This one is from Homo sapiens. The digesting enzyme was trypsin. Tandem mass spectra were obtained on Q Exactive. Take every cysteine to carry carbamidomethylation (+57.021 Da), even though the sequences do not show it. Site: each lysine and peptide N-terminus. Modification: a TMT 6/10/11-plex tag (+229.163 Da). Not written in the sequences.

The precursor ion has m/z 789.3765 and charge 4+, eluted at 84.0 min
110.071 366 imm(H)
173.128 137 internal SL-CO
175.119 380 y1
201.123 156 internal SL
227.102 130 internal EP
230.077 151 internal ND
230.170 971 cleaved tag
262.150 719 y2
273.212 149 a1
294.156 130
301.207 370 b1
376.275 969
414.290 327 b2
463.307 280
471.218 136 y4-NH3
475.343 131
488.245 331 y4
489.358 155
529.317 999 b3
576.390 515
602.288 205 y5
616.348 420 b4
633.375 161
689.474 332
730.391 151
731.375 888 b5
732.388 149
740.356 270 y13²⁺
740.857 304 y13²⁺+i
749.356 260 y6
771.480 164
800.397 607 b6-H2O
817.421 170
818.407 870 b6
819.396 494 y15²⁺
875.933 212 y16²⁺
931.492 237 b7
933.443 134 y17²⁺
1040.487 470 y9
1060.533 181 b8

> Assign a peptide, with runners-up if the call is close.
1. ALDSN(+0.98)SLENDDLSAPGREPGHFNPESR, strong

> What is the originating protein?
Leucine-rich repeat flightless-interacting protein 1 (LRRFIP1, Q32MZ4), residues 763 to 789.